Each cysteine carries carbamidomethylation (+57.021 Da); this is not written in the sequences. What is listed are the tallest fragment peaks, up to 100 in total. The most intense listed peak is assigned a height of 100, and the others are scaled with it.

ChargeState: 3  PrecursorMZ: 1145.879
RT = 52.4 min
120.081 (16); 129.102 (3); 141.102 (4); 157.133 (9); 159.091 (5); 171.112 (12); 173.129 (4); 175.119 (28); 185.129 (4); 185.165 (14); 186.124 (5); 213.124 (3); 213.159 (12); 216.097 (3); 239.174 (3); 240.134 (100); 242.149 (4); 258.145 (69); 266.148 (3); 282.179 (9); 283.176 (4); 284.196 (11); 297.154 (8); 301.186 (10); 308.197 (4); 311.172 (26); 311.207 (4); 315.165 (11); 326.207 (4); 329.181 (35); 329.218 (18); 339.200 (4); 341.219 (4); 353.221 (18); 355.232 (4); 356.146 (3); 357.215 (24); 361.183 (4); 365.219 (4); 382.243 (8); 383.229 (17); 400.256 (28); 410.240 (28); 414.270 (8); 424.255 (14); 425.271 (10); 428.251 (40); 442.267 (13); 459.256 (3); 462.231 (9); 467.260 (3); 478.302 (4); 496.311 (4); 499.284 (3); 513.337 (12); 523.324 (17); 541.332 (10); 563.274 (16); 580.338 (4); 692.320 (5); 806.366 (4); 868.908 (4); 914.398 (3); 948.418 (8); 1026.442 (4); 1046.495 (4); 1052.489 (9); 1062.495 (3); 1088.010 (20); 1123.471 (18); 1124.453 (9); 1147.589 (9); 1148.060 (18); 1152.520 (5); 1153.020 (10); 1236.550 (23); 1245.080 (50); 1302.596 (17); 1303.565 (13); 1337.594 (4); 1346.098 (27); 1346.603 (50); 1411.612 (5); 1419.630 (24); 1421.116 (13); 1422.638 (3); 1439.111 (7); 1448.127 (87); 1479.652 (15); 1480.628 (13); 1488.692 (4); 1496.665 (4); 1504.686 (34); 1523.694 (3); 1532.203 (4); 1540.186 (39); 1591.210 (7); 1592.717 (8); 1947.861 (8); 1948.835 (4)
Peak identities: 120.081 (imm(F)); 157.133 (internal AL-CO); 159.091 (imm(W)); 171.112 (internal VA); 175.119 (y1); 185.129 (internal AL); 185.165 (internal LV-CO); 213.159 (internal LV); 240.134 (b3-H2O); 242.149 (internal ALG); 258.145 (b3); 284.196 (internal LVA); 329.218 (a4); 339.200 (b4-H2O); 341.219 (internal VALG); 356.146 (internal PEE); 357.215 (b4); 361.183 (y3); 400.256 (a5); 410.240 (b5-H2O); 428.251 (b5); 462.231 (y4); 513.337 (a6); 523.324 (b6-H2O); 541.332 (b6); 563.274 (y5); 580.338 (b7-H2O); 692.320 (y6); 806.366 (y7); 1026.442 (y9); 1052.489 (y18++); 1088.010 (y19++); 1123.471 (y10); 1148.060 (b22-H2O++); 1152.520 (y20++); 1153.020 (y20++ iso1); 1236.550 (y11); 1245.080 (y22++); 1302.596 (y23++); 1337.594 (y24-NH3++); 1346.098 (y24++); 1346.603 (y24++ iso1); 1419.630 (y25++); 1422.638 (y12); 1439.111 (y26-H2O++); 1448.127 (y26++); 1479.652 (y13); 1504.686 (y27++); 1540.186 (y28++); 1592.717 (y14); 1947.861 (y17)
Leading candidate: GSLVALGFSDGQEARPEEIGWLN[Ammonia-loss]GYNETTGER
Estimated confidence: likely, 75%
Other possibilities: none of these, long shot, 25%
Observed mass: 3434.615 Da

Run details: Sample species: Homo sapiens. Sample details: treatment: Flag-p85α plasmid transfection; extract: anti-Flag immunoprecipitation, SDS-PAGE in-gel digest. The digest was prepared with trypsin. The instrument in this experiment was Q Exactive; ions were fragmented by HCD.